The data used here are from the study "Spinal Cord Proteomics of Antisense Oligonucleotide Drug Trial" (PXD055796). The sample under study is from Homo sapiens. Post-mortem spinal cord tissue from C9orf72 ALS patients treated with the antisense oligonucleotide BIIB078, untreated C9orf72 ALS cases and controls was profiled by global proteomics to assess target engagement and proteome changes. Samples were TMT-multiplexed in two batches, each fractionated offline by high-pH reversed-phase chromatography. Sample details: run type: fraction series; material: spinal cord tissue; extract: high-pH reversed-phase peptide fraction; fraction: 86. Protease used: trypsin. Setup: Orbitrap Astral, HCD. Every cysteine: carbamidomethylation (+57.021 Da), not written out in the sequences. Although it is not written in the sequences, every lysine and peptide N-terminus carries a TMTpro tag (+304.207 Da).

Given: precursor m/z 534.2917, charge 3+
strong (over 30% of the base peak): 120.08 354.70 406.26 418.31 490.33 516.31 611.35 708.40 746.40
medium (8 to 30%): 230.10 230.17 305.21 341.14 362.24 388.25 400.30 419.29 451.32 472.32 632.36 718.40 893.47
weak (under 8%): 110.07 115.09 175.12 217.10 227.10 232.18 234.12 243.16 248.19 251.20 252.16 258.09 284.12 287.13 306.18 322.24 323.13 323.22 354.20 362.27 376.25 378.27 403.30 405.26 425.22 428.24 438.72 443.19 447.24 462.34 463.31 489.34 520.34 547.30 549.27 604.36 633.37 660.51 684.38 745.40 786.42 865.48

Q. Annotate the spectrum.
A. 451.32 y1; 611.35 y2; 306.18 y2++; 708.40 y3; 354.70 y3++; 428.24 y4++; 406.26 b1; 632.36 b3; 746.40 b4; 893.47 b5; 378.27 a1; 604.36 a3; 718.40 a4; 865.48 a5; 227.10 internal-PE; 230.10 internal-PC-CO; 258.09 internal-PC; 323.13 internal-PEN-H2O; 341.14 internal-PEN; 120.08 imm. F; 305.21 whole tag

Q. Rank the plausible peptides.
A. TPENFPCK (0.99)

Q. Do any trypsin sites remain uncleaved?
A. The peptide contains none.

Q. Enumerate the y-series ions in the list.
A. y1, y2, y3 and y4.

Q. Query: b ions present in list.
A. b1, b3, b4 and b5.

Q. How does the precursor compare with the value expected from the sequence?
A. The calculated m/z comes out at 534.2931, for an error of -2.7 ppm.